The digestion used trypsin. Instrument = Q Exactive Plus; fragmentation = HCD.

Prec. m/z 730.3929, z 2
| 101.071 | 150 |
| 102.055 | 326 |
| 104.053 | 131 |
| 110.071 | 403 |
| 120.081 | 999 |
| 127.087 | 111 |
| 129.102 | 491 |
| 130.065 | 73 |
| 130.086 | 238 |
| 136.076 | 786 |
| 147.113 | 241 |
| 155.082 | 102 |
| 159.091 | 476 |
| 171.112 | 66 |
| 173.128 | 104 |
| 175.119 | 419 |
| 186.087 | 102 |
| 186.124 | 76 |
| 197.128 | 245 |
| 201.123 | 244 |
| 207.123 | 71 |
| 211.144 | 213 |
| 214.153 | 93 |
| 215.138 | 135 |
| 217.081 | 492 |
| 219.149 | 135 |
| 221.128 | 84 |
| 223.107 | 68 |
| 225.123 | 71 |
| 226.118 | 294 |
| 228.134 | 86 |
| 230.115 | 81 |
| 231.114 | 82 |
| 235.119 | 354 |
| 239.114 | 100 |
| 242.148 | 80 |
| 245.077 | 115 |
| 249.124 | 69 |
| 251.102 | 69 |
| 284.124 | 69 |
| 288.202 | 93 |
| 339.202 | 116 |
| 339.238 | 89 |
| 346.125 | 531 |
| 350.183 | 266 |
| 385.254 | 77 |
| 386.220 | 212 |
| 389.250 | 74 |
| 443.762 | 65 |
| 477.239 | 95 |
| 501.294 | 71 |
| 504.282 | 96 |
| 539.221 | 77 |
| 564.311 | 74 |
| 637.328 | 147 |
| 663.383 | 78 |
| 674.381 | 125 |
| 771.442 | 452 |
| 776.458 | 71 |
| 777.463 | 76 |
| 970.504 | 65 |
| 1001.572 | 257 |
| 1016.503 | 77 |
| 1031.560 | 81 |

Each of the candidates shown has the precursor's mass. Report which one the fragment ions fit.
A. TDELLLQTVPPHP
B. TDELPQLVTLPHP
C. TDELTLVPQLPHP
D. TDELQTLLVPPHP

B, that is, TDELPQLVTLPHP. b and y ion matches: 5 for A, 8 for B, 5 for C and 5 for D.

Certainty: confident
Annotation:
101.07 immonium Q
102.06 immonium E
110.07 immonium H
217.08 b2
235.12 y2-H2O
346.13 b3
350.18 y3
443.76 y8-H2O(2+)
501.29 y9(2+)
564.31 y5
663.38 y6
776.46 y7
1001.57 y9